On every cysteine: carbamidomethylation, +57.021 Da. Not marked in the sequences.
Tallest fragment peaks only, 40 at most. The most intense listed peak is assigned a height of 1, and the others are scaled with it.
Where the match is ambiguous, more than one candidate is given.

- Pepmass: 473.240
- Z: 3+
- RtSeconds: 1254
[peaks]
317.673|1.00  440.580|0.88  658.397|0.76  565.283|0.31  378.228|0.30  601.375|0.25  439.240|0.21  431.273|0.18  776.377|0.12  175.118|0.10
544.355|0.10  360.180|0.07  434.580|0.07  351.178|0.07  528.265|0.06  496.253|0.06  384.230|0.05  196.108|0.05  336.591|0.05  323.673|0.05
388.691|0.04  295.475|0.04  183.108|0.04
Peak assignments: 175.118: y1, 360.180: b9-H3PO4++, 378.228: y7++, 388.691: b10-H3PO4++, 431.273: y3, 439.240: b5, 440.580: prec-H3PO4+++, 544.355: y4, 565.283: b7-H3PO4, 601.375: y5, 658.397: y6, 776.377: b10-H3PO4
Leading candidate: ARGPGGS[Phospho]PGGLQKR, secure
Modifications: phosphorylation on S7
Molecular formula: C55H97N22O20P
Theoretical neutral mass: 1416.6987 Da
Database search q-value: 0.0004
Protein: Protein phosphatase 1 regulatory subunit 14A (PPP1R14A, Q96A00)
Protein positions: 20-33

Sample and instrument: The biological material was derived from Homo sapiens. Experimental condition: material: cancer cell line. Enzyme: trypsin. Spectrometer: Q Exactive Plus.